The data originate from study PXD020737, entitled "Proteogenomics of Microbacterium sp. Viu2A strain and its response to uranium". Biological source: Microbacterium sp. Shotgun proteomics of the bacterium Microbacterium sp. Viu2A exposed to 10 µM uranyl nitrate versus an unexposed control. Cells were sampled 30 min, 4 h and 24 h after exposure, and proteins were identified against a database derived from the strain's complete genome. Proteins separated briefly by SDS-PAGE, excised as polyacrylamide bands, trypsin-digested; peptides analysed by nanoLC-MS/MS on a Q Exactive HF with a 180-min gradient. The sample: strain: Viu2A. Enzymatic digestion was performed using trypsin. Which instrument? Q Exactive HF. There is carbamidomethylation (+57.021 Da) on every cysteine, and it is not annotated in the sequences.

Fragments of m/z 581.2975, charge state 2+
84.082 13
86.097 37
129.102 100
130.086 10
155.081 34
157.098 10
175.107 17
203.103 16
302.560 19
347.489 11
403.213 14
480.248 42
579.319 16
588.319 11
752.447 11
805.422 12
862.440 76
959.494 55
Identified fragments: 579.319: y5, 805.422: y7 +PE, 403.213: y7++, 862.440: y8 +G, 959.494: y9 +P, 480.248: y9++, 203.103: b2 +TT, 175.107: a2, 155.081: int(PG), 86.097: imm. L/I
Hits:
- TTPGPEGFLSR (confidence 0.90)
PTMs: none; Error: -1.8 ppm; Intensity explained: 63%; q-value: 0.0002; Precursor neutral mass: 1160.580 Da; Order taken from the database: P5-E6, G7-R11